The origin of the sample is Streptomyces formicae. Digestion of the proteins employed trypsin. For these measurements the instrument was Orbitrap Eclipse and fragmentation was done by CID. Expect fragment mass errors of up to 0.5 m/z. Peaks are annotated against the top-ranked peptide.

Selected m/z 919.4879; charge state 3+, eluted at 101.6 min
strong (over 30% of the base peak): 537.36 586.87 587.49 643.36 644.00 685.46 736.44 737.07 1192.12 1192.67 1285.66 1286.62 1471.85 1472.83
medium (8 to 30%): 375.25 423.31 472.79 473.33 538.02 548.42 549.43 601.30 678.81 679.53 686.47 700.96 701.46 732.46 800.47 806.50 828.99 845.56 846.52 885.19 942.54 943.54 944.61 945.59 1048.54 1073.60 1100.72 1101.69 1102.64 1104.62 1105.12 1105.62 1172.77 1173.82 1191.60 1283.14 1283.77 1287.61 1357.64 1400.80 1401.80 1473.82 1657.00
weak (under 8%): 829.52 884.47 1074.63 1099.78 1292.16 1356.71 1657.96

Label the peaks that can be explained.
375.25 is y3 +TVR, 685.46 is y6 +PNV, 800.47 is y7 +D, 1101.69 is y9 +WD, 1285.66 is y11 +PS, 643.36 is y11^2+, 1356.71 is y12 +A, 678.81 is y12^2+, 732.46 is b4, 845.56 is b5 +L, 944.61 is b6 +V, 472.79 is b6^2+, 1073.60 is b7 +E, 537.36 is b7^2+, 1172.77 is b8 +V, 586.87 is b8^2+, 1400.80 is b10 +LD, 700.96 is b10^2+, 1471.85 is b11 +A, 1191.60 is b19^2+, 1292.16 is b21^2+ +TV, 736.44 is y13^2+ or b11^2+, 686.47 is y6 M+1, 945.59 is b6 M+1, 1074.63 is b7 M+1, 1102.64 is y9 M+1, 1472.83 is b11 M+1

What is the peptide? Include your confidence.
[TMTpro]-QVAELVEVLDAPSWDDPNVTVR - 0.99

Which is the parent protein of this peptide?
Sugar ABC transporter sugar-binding protein (KY5_6173, A0A291QHK6), residues 135 to 156.

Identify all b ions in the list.
b4, b5, b6, b7, b8, b10, b11, b19 and b21.